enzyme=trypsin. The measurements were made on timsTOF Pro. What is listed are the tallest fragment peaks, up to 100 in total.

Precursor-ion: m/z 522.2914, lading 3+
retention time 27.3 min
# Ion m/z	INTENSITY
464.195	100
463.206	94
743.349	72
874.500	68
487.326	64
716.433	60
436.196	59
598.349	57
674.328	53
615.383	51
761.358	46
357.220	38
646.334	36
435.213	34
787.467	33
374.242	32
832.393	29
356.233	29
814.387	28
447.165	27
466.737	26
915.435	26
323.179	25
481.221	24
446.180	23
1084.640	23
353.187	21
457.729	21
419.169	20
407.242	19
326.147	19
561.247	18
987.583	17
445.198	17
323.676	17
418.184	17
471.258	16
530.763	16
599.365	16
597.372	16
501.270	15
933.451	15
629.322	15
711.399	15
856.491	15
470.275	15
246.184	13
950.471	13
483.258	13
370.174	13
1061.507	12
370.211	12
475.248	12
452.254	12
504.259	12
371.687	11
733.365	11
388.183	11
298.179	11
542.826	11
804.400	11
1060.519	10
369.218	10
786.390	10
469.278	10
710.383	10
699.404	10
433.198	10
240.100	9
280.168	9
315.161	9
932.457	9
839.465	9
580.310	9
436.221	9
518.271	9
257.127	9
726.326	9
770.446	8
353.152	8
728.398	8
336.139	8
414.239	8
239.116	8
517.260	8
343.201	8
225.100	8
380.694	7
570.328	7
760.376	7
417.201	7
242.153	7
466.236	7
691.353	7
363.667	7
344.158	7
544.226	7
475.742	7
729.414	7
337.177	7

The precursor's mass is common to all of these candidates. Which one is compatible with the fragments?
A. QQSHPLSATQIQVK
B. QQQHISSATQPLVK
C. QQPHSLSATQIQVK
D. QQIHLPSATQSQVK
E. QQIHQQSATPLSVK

A - QQSHPLSATQIQVK.

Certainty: very strong
Fragment annotation: y2 = 246.184, y3 = 374.242, y4 = 487.326, y5 = 615.383, y6 = 716.433, y7 = 787.467, y8 = 874.500, y9 = 987.583, y10 = 1084.640, y10++ = 542.826, b2 = 257.127, b3 = 344.158, b4 = 481.221, b6 = 691.353, b9 = 950.471, b9++ = 475.742, y3-H2O = 356.233, y3-NH3 = 357.220, y5-NH3 = 598.349, y6-NH3 = 699.404, y7-NH3 = 770.446, y8-H2O = 856.491, y13-NH3++ = 710.383, b2-H2O = 239.116, b2-NH3 = 240.100, b3-H2O = 326.147, b4-H2O = 463.206, b4-NH3 = 464.195, b5-NH3 = 561.247, b6-NH3 = 674.328, b6-H2O++ = 337.177, b7-H2O = 760.376, b7-NH3 = 761.358, b7-H2O++ = 380.694, b8-NH3 = 832.393, b9-H2O = 932.457, b9-NH3 = 933.451, b9-H2O++ = 466.737, b10-H2O = 1060.519, b10-NH3 = 1061.507, b10-H2O++ = 530.763, internal SH = 225.100, internal QI = 242.153, internal PLS-H2O = 280.168, internal PLS = 298.179, internal TQI = 343.201, internal QIQ = 370.211, internal SATQ = 388.183, internal ATQI = 414.239, internal QIQV = 469.278, internal TQIQ = 471.258